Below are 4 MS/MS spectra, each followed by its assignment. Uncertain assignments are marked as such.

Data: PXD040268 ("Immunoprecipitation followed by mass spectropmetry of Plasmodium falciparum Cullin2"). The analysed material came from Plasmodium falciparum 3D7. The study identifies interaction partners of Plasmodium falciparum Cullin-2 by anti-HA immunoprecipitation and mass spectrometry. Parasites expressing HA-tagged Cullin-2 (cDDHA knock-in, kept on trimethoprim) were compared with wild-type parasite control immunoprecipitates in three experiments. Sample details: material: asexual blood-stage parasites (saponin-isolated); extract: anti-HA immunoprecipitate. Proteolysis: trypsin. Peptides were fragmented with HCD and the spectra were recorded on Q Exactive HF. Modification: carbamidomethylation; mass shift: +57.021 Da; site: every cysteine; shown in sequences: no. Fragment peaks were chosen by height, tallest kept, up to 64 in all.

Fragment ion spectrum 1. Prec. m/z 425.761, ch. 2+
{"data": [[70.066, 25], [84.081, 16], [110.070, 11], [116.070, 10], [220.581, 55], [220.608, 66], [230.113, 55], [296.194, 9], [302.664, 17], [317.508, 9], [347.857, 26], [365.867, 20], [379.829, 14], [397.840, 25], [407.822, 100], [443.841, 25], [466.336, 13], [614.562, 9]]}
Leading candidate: none found

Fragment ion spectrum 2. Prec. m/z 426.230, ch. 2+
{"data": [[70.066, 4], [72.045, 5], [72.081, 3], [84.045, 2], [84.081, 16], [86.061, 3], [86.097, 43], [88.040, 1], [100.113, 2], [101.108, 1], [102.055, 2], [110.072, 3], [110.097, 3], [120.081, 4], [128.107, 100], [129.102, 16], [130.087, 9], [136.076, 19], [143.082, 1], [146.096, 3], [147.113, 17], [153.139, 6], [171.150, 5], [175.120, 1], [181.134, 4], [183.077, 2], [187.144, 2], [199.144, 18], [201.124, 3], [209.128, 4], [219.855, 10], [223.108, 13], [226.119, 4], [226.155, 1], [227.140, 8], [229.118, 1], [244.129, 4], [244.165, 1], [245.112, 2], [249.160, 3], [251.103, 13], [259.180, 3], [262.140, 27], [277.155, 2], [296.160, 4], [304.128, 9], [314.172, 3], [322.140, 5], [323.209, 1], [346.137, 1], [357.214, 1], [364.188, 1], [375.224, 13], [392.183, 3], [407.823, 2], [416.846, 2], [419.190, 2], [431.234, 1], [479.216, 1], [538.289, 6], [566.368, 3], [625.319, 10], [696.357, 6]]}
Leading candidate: no peptide assigned

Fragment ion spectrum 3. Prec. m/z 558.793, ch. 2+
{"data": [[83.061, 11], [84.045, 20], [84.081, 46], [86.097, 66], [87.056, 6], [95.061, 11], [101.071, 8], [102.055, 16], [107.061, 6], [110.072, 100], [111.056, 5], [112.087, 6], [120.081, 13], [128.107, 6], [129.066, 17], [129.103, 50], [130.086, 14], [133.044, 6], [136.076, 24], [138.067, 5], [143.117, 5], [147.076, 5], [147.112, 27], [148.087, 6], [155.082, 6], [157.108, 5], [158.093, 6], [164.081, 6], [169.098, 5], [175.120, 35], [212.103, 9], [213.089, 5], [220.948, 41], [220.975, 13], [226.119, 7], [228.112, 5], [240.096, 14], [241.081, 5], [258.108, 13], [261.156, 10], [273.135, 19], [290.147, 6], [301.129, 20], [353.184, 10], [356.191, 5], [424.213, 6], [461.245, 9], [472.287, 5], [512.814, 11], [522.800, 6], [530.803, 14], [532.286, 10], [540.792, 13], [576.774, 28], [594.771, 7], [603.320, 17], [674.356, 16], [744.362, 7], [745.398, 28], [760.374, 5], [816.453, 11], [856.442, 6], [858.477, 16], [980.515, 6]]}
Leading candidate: EQIAAAAAASGR at M+1
Estimated confidence: fairly confident, 90%
Competing matches: -
Assignments: 86.097: immonium L/I; 175.120: y1; 745.398: y9; 84.045: immonium E-H2O; 603.320: y7; 102.055: a1; 674.356: y8; 858.477: y10; 240.096: b2-H2O; 258.108: b2; 532.286: y6; 353.184: b3-H2O; 461.245: y5; 101.071: immonium Q; 424.213: b4-H2O; 158.093: y1-NH3; 112.087: immonium R-NH3; 241.081: b2-NH3; 157.108: y1-H2O

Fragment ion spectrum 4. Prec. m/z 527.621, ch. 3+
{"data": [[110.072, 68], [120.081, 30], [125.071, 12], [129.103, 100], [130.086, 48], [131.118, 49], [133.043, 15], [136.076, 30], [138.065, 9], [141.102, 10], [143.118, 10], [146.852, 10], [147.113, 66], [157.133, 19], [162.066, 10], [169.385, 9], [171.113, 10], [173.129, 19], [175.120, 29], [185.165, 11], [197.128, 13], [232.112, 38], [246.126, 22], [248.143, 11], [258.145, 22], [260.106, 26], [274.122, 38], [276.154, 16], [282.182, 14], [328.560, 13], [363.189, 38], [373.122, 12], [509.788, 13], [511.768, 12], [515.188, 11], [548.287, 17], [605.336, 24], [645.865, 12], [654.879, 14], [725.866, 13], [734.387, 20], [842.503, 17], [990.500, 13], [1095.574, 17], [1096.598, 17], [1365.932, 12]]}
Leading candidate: no peptide assigned